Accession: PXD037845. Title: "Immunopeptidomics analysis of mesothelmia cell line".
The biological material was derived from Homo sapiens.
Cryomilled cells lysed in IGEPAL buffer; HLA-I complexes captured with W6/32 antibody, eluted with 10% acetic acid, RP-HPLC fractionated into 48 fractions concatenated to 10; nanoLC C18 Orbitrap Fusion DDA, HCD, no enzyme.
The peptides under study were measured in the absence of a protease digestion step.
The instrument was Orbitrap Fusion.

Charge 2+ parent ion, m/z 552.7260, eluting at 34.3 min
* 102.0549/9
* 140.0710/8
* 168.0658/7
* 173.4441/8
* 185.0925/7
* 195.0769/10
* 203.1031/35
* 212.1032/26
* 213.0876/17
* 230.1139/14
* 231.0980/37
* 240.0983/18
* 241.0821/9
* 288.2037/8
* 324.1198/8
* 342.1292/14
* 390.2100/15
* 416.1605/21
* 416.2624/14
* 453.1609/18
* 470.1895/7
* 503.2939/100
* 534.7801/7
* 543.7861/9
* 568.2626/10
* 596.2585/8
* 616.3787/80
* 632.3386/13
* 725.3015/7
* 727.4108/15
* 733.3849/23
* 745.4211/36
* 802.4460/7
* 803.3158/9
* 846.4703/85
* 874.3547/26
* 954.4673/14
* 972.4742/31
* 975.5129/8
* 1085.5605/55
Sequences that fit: {"TEAGSGWHEM": "high"}
Modifications: none
Cleavages seen: 3 of 9
Ion assignments:
* 102.0549/9 immonium E
* 140.0710/8 unassigned
* 168.0658/7 unassigned
* 173.4441/8 unassigned
* 185.0925/7 unassigned
* 195.0769/10 unassigned
* 203.1031/35 a2
* 212.1032/26 unassigned
* 213.0876/17 b2-18
* 230.1139/14 unassigned
* 231.0980/37 b2
* 240.0983/18 unassigned
* 241.0821/9 unassigned
* 288.2037/8 unassigned
* 324.1198/8 unassigned
* 342.1292/14 unassigned
* 390.2100/15 unassigned
* 416.1605/21 y3
* 416.2624/14 unassigned
* 453.1609/18 unassigned
* 470.1895/7 unassigned
* 503.2939/100 unassigned
* 534.7801/7 unassigned
* 543.7861/9 unassigned
* 568.2626/10 unassigned
* 596.2585/8 unassigned
* 616.3787/80 unassigned
* 632.3386/13 unassigned
* 725.3015/7 unassigned
* 727.4108/15 unassigned
* 733.3849/23 unassigned
* 745.4211/36 unassigned
* 802.4460/7 unassigned
* 803.3158/9 y7
* 846.4703/85 unassigned
* 874.3547/26 y8
* 954.4673/14 unassigned
* 972.4742/31 unassigned
* 975.5129/8 unassigned
* 1085.5605/55 unassigned